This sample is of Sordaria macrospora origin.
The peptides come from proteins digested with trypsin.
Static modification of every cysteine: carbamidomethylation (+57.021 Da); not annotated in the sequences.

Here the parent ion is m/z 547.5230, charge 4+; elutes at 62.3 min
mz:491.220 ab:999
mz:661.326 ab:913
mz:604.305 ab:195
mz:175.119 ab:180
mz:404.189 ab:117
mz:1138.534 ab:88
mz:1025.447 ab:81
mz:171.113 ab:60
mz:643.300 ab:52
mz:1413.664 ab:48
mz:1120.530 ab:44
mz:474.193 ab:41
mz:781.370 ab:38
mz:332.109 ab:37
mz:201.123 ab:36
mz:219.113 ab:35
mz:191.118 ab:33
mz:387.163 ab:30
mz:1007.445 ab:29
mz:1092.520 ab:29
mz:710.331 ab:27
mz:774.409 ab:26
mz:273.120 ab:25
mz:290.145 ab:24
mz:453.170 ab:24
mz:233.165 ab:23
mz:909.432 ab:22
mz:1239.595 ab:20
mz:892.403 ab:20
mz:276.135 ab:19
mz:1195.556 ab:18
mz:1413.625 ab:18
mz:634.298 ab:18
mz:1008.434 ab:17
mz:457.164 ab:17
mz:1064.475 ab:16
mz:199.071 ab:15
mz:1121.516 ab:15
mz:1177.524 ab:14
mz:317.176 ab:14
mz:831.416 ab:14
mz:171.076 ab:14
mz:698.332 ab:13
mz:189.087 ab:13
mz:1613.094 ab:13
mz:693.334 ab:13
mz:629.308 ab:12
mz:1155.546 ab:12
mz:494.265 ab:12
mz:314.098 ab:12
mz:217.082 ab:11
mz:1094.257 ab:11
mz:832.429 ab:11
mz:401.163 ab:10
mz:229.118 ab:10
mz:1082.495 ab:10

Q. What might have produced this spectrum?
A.
1) ESDLKHAEDLFAGIGISNDR (confident)

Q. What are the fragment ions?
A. 171.11 [internal GI] | 175.12 [y1] | 189.09 [a2] | 191.12 [internal FA-CO] | 199.07 [b2-H2O] | 201.12 [internal IS] | 217.08 [b2] | 219.11 [internal FA] | 229.12 [internal DL] | 273.12 [y2-NH3] | 276.14 [internal FAG] | 290.15 [y2] | 314.10 [b3-H2O] | 332.11 [b3] | 387.16 [y3-NH3] | 404.19 [y3] | 453.17 [internal HAED] | 474.19 [y4-NH3] | 491.22 [y4] | 604.31 [y5] | 634.30 [b11-H2O^2] | 643.30 [b11^2] | 661.33 [y6] | 698.33 [b13-H2O^2] | 774.41 [y7] | 1007.45 [b9-H2O] | 1008.43 [b9-NH3] | 1025.45 [b9] | 1120.53 [b10-H2O] | 1121.52 [b10-NH3] | 1138.53 [b10] | 1413.66 [b13]